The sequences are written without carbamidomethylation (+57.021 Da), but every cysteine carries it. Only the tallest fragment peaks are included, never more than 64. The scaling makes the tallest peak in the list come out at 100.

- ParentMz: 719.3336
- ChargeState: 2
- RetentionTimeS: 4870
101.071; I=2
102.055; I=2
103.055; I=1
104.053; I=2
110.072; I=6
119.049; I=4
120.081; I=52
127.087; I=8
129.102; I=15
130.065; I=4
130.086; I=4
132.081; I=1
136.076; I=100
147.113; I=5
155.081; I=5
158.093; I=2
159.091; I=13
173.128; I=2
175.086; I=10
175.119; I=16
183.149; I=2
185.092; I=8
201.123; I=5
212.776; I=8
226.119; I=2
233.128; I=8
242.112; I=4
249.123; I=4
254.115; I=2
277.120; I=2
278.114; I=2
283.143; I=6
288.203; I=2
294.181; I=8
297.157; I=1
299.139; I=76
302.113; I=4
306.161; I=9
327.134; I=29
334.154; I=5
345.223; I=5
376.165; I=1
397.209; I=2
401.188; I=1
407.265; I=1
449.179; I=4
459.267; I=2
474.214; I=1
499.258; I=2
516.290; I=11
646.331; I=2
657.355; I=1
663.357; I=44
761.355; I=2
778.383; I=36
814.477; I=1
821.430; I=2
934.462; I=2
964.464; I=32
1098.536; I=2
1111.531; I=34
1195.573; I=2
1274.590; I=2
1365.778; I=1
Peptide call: YYFWDFGNGLR, near certain, 99%
Formula: C71H88N16O17; Precursor mass error: +0.9 ppm; Protein: Signal peptidase complex subunit 3 (DPMN_116223, A0A9D4KNK7); Location: 141-151; Protein's organism: Dreissena polymorpha; Observed mass: 1436.653 Da
Identified fragments: Imm-F 120.081; Imm-Y 136.076; y1-NH3 158.093; Imm-W 159.091; y1 175.119; y2 288.203; a2 299.139; int WD 302.113; int FW-CO 306.161; b2 327.134; int FW 334.154; y3 345.223; int FWD 449.179; y4 459.267; y5-NH3 499.258; y5 516.290; y6-NH3 646.331; y6 663.357; y7-NH3 761.355; y7 778.383; y8 964.464; y9 1111.531; y10 1274.590

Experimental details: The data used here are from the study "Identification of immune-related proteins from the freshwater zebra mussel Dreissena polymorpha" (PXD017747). Sample species: Dreissena polymorpha. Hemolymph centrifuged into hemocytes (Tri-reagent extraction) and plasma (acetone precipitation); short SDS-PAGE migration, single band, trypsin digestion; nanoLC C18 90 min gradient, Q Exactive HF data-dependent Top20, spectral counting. Digestion protease: trypsin. The data come from Q Exactive HF.